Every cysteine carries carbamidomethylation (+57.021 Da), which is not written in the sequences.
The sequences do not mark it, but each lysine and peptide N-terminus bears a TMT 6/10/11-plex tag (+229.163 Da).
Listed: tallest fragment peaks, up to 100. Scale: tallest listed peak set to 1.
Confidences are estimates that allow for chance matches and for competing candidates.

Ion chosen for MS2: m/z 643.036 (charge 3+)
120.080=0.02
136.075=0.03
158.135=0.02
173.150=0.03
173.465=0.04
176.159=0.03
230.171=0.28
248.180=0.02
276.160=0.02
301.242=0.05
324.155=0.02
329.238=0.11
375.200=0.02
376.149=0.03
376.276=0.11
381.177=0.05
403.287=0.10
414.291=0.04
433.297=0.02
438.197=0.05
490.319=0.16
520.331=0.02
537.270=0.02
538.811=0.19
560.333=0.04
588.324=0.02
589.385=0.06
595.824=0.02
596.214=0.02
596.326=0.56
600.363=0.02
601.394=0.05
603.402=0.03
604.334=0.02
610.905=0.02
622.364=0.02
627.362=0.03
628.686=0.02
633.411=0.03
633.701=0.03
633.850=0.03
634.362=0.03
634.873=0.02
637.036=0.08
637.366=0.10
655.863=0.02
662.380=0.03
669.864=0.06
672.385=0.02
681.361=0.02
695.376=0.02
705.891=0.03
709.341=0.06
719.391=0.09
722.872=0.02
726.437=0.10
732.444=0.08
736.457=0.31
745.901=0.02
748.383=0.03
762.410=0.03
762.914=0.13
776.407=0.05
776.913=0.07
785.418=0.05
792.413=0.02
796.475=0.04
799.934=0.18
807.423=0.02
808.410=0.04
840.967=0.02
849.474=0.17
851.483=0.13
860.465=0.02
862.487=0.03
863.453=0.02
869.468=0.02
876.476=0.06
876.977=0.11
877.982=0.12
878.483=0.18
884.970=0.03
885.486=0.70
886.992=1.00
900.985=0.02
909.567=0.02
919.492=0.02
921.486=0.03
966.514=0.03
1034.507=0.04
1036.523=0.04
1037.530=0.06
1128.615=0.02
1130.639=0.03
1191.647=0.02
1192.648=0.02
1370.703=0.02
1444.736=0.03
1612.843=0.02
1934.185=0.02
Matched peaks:
596.326,b6++
736.457,y4
230.171,intact tag
538.811,b5++
799.934,y9++
490.319,y2
851.483,y5
762.914,y8-NH3++
376.276,y1
329.238,b1
637.366,parent-NH3+++
719.391,b8++
637.036,parent-H2O+++
776.913,b9++ isotope
589.385,y3
669.864,b7++
301.242,a1
776.407,b9++
762.410,y8-H2O++
966.514,y6
748.383,GW[Dioxidation]KD internal
662.380,y7++
120.080,imm(F)
1192.648,b6 isotope
604.334,b3
1191.647,b6
588.324,KDD internal
Peptide: VGW[Dioxidation]KDDFVNK - 0.90
PTMs: dioxidation on W3; Matched intensity: 40%; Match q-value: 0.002; Stretches of unproven order: G2-W3

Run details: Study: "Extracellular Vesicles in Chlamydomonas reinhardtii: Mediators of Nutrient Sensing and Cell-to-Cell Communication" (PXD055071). Sample species: Chlamydomonas reinhardtii. Conditions of this sample: material: extracellular vesicles from culture medium. Digestion: trypsin. Acquisition: HCD on Orbitrap Fusion.